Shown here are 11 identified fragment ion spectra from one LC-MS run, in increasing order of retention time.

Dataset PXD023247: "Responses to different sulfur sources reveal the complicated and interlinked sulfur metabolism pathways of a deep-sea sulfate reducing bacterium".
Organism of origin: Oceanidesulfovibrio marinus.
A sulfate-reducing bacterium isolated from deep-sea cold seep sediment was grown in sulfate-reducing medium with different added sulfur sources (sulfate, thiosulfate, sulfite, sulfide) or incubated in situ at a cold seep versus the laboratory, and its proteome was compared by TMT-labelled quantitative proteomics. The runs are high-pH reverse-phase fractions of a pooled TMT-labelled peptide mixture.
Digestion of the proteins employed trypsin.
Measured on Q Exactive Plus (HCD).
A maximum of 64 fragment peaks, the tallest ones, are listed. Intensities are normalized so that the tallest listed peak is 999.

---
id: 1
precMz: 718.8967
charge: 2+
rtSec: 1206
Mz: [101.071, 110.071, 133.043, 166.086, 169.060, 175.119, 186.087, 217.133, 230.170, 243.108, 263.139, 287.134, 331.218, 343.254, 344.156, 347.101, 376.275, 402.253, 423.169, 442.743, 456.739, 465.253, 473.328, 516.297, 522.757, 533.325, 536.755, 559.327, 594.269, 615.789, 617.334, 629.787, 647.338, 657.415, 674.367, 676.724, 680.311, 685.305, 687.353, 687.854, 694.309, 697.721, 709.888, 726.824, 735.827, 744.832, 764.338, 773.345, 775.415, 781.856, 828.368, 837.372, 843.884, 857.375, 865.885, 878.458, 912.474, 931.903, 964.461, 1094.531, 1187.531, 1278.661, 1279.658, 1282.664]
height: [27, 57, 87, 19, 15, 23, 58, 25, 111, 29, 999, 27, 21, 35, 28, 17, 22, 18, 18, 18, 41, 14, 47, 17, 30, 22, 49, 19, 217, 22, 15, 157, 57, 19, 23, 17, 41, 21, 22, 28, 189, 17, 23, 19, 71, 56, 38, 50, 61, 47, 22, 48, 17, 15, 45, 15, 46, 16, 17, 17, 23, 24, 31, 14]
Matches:
#1 [+229.1629]-LSETC[+57.0215]GSPK[+229.1629] [0.90]
Fragment assignments:
133.043	immonium C(cam)
230.170	whole tag
343.254	b1+
376.275	y1+
473.328	y2+
559.327	b3+
709.888	prec-H2O++
878.458	y6+
964.461	b7+
1094.531	y8+

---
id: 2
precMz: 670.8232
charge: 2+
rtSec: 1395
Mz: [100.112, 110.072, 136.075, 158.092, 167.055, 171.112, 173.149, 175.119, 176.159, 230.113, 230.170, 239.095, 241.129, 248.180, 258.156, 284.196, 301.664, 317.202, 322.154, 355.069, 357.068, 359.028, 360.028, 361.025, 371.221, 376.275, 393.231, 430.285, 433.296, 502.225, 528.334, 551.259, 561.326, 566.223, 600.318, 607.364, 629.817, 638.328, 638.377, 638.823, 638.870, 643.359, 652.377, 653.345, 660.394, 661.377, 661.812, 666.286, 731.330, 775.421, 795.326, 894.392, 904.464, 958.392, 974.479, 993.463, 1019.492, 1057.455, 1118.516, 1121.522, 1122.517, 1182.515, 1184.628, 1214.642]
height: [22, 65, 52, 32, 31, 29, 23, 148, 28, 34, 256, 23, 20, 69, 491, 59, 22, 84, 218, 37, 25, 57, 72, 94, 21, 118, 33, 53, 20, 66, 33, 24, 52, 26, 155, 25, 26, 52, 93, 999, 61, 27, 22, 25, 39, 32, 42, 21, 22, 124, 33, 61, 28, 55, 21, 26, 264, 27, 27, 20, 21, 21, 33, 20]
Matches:
#1 [+229.1629]-SLMVDEDM[+15.9949]R [0.99]
Fragment assignments:
158.092	y1-NH3+
175.119	y1+
230.170	whole tag
258.156	y2-CH4SO+
317.202	b1+
322.154	y2+
430.285	b2+
502.225	y4-CH4SO+
561.326	b3+
566.223	y4+
638.823	prec-CH4SO++
660.394	b4+
661.812	prec-H2O++
775.421	b5+
904.464	b6+
1019.492	b7+

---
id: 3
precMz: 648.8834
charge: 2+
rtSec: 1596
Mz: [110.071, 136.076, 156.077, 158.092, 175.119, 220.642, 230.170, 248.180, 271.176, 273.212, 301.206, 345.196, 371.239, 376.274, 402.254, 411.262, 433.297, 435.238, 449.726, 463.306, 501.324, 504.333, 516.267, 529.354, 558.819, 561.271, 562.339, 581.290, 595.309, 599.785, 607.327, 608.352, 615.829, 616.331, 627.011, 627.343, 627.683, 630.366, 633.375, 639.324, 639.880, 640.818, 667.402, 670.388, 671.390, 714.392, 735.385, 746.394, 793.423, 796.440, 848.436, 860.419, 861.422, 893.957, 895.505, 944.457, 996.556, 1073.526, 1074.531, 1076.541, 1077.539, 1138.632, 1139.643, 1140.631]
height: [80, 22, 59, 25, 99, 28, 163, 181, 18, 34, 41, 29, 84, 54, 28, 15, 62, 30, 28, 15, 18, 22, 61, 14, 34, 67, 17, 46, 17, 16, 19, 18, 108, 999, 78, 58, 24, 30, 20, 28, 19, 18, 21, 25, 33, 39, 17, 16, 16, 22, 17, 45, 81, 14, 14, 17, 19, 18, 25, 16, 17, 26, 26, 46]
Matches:
#1 [+229.1629]-ATVEYAGK[+229.1629] [0.90]
Fragment assignments:
136.076	immonium Y
230.170	whole tag
273.212	a1+
301.206	b1+
376.274	y1+
402.254	b2+
433.297	y2+
501.324	b3+
504.333	y3+
630.366	b4+
639.880	prec-H2O++
667.402	y4+
793.423	b5+
796.440	y5+
895.505	y6+
996.556	y7+

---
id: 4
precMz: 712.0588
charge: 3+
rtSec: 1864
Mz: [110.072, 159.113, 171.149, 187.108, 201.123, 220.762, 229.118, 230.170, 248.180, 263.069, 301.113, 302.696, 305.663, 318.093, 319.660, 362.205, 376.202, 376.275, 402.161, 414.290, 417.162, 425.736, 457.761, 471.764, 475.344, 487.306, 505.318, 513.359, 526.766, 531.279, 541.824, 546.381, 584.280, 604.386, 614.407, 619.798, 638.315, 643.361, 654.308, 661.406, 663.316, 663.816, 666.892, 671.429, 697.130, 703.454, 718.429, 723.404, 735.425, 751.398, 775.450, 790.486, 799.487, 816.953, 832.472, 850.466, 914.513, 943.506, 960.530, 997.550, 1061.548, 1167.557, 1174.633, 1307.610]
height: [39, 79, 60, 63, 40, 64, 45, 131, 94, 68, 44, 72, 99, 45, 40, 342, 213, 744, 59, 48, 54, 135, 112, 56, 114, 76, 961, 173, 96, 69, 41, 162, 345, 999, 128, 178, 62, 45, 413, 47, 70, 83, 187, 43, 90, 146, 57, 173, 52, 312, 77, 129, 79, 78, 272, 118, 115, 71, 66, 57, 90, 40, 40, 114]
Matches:
#1 [+229.1629]-ALVTGQDM[+15.9949]IQGGGDAVK[+229.1629] [0.99]
Fragment assignments:
230.170	whole tag
301.113	int GQD
376.275	y1+
402.161	int TGQD
414.290	b2+
471.764	y8-H2O++
475.344	y2+
513.359	b3+
546.381	y3+
614.407	b4+
661.406	y4+
671.429	b5+
718.429	y5+
775.450	y6+
799.487	b6+
832.472	y7+
914.513	b7+
943.506	y8-NH3+
960.530	y8+
997.550	b8-CH4SO+
1061.548	b8+
1174.633	b9+

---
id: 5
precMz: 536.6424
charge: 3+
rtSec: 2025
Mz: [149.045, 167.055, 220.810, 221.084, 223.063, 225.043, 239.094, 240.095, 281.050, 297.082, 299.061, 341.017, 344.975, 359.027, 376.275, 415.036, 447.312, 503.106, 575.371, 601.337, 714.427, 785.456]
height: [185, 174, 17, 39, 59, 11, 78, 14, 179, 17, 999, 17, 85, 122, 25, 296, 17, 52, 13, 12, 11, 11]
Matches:
#1 [+229.1629]-ELELATM[+15.9949]QAK[+229.1629] [0.90]
Fragment assignments:
376.275	y1+
447.312	y2+
575.371	y3+
601.337	b3+
714.427	b4+
785.456	b5+

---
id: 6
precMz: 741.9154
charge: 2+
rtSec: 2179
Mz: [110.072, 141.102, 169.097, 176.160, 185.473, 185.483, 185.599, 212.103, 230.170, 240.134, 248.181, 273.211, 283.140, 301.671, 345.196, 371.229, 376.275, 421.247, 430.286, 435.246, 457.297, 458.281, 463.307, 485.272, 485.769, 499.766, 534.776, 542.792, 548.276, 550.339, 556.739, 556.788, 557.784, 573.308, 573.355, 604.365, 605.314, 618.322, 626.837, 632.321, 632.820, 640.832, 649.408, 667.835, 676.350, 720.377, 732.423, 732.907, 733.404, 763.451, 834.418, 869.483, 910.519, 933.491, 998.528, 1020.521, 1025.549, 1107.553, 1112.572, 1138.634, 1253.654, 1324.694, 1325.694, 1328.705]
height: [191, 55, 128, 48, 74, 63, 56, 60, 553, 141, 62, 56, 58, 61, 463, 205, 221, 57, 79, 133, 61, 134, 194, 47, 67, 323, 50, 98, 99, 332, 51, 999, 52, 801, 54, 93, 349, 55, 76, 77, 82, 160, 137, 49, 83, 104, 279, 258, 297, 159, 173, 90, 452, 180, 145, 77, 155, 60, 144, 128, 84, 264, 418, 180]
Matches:
#1 [+229.1629]-DLDFNVSSK[+229.1629] [0.99]
Fragment assignments:
230.170	whole tag
345.196	b1+
376.275	y1+
430.286	a2+
458.281	b2+
463.307	y2+
550.339	y3+
573.308	b3+
649.408	y4+
720.377	b4+
732.907	prec-H2O++
733.404	prec-NH3++
763.451	y5+
834.418	b5+
910.519	y6+
933.491	b6+
1020.521	b7+
1025.549	y7+
1107.553	b8+
1138.634	y8+

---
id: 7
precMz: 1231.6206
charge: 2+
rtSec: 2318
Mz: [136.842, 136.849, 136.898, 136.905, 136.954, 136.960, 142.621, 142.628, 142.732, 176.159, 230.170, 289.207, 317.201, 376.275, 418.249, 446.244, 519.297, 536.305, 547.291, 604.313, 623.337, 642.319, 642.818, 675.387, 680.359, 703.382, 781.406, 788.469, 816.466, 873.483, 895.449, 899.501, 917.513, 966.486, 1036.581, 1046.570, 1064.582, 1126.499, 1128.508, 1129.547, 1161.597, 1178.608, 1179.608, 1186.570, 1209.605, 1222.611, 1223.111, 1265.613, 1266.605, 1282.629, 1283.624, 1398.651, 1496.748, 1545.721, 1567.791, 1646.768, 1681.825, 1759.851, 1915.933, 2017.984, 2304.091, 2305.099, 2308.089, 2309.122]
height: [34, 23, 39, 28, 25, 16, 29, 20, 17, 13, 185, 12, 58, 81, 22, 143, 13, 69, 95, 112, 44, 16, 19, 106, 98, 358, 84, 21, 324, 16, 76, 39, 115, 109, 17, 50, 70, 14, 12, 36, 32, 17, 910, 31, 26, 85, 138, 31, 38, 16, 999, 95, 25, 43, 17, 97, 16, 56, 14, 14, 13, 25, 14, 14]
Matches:
#1 [+229.1629]-SETGVITFDPGYANTGSC[+57.0215]K[+229.1629] [0.99]
Fragment assignments:
230.170	whole tag
289.207	a1+
317.201	b1+
376.275	y1+
418.249	a2+
446.244	b2+
519.297	a3+
536.305	y2+
547.291	b3+
604.313	b4+
623.337	y3+
642.319	y10++
642.818	y10++ M+1
675.387	a5+
680.359	y4+
703.382	b5+
781.406	y5+
788.469	a6+
816.466	b6+
895.449	y6+
899.501	b7-H2O+
917.513	b7+
966.486	y7+
1036.581	a8+
1046.570	b8-H2O+
1064.582	b8+
1129.547	y8+
1161.597	b9-H2O+
1179.608	b9+
1186.570	y9+
1222.611	prec-H2O++
1223.111	prec-NH3++
1265.613	y10-H2O+
1266.605	y10-NH3+
1283.624	y10+
1398.651	y11+
1496.748	b12+
1545.721	y12+
1567.791	b13+
1646.768	y13+
1681.825	b14+
1759.851	y14+
1915.933	y16+

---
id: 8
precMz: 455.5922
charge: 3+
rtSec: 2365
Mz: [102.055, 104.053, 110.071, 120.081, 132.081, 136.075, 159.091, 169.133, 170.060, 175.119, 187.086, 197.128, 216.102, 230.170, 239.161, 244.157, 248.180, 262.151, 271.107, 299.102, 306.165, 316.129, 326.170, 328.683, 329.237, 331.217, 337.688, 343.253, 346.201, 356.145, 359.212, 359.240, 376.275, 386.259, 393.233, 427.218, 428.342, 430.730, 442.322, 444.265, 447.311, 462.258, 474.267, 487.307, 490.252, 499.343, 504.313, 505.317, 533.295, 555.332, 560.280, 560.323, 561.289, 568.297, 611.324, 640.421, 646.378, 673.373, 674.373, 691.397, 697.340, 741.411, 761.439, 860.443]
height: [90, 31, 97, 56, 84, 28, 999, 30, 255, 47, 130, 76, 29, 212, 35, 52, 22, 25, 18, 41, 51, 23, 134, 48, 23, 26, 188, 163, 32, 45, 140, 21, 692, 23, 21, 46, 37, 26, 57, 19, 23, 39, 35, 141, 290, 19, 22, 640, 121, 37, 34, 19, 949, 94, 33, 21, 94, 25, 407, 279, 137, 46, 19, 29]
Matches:
#1 [+229.1629]-EMAIWEK[+229.1629] [0.99]
Fragment assignments:
102.055	immonium E
104.053	immonium M
159.091	immonium W
230.170	whole tag
244.157	y2-H2O++
316.129	int WE
331.217	a1+
337.688	y3-NH3++
346.201	y3++
359.212	b1+
376.275	y1+
462.258	a2+
487.307	y2-H2O+
490.252	b2+
505.317	y2+
533.295	a3+
561.289	b3+
646.378	a4+
674.373	b4+
691.397	y3+

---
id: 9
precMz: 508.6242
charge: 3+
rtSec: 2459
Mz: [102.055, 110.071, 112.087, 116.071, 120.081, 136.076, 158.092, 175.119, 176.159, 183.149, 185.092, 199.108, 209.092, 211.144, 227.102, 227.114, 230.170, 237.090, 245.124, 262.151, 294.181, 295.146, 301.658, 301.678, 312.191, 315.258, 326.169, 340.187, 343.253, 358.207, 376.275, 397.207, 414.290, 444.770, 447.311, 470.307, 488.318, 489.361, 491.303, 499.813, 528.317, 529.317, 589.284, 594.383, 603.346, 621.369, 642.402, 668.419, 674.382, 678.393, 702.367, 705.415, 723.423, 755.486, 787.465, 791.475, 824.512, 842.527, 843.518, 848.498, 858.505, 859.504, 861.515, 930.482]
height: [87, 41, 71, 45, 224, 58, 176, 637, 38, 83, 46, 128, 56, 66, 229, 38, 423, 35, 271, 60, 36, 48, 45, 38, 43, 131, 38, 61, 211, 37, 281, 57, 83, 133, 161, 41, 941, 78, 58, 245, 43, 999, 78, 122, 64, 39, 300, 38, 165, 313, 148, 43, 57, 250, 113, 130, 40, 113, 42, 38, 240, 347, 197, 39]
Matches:
#1 [+229.1629]-M[+15.9949]PDLVEFAK[+229.1629] [0.90]
Fragment assignments:
102.055	immonium E
120.081	immonium F
230.170	whole tag
376.275	y1+
447.311	y2+
589.284	b3+
594.383	y3+
702.367	b4+
705.415	y4-H2O+
723.423	y4+
930.482	b6+
Further peaks fit a co-eluting peptide: [+229.1629]-LADLLSR [z=2] - y1+ 175.119, y2+ 262.151, b2+ 414.290, y4+ 488.318, b3+ 529.317, y5+ 603.346, b4+ 642.402, y6+ 674.382, b5+ 755.486

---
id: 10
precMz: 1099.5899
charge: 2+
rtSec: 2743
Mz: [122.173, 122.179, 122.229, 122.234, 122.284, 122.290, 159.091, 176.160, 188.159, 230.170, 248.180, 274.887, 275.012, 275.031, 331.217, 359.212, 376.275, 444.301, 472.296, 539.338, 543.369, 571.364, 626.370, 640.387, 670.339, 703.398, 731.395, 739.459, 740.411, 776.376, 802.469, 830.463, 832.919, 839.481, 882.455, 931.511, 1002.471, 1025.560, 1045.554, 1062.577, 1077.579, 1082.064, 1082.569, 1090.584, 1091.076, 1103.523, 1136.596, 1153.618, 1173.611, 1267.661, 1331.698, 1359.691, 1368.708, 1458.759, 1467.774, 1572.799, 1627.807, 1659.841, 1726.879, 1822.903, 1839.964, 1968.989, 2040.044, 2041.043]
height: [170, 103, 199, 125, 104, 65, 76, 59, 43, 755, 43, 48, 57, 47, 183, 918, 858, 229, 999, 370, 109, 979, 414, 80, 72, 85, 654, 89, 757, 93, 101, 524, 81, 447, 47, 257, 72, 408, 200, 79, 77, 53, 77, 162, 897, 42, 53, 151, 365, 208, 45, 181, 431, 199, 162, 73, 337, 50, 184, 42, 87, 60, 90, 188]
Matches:
#1 [+229.1629]-EIVC[+57.0215]VTNQWVNSYK[+229.1629] [0.99]
Fragment assignments:
159.091	immonium W
230.170	whole tag
331.217	a1+
359.212	b1+
376.275	y1+
444.301	a2+
472.296	b2+
539.338	y2+
543.369	a3+
571.364	b3+
626.370	y3+
703.398	a4+
731.395	b4+
740.411	y4+
802.469	a5+
830.463	b5+
839.481	y5+
931.511	b6+
1025.560	y6+
1045.554	b7+
1090.584	prec-H2O++
1091.076	prec-NH3++
1136.596	y7-NH3+
1153.618	y7+
1173.611	b8+
1267.661	y8+
1331.698	a9+
1359.691	b9+
1368.708	y9+
1458.759	b10+
1467.774	y10+
1572.799	b11+
1627.807	y11+
1659.841	b12+
1726.879	y12+
1822.903	b13+
1839.964	y13+

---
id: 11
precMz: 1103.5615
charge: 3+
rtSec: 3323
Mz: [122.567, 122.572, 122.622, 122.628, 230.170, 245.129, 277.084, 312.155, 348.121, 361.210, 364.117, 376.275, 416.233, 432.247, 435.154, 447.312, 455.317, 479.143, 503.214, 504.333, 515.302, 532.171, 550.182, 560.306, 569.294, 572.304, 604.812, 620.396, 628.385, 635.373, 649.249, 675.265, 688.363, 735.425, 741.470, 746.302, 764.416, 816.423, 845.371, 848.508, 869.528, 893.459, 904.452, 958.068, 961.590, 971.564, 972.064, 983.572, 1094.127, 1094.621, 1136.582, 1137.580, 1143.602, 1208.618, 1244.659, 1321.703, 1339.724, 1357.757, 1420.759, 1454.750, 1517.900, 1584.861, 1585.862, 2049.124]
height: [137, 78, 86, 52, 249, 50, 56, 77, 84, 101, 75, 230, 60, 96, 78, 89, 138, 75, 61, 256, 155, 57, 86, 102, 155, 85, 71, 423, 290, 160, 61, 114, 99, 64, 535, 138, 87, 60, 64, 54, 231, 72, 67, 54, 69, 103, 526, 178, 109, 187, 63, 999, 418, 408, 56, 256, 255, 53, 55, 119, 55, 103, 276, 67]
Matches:
#1 [+229.1629]-GEVLIQNC[+57.0215]PVDSM[+15.9949]EAVLAPFEEMGAK[+229.1629] [0.99]
Fragment assignments:
230.170	whole tag
245.129	int PF
277.084	int M[+15.9949]E
312.155	int PVD
348.121	int M[+15.9949]EA
364.117	int SM[+15.9949]E
376.275	y1+
416.233	b2+
435.154	int SM[+15.9949]EA
447.312	y2+
479.143	int DSM[+15.9949]E
503.214	int PFEE
504.333	y3+
515.302	b3+
569.294	y8++
604.812	y9++
628.385	b4+
635.373	y4+
675.265	int PVDSM[+15.9949]E
741.470	b5+
764.416	y5+
869.528	b6+
893.459	y6+
983.572	b7+
1137.580	y8+
1143.602	b8+
1208.618	y9+
1321.703	y10+
1339.724	b10+
1420.759	y11+
1454.750	b11+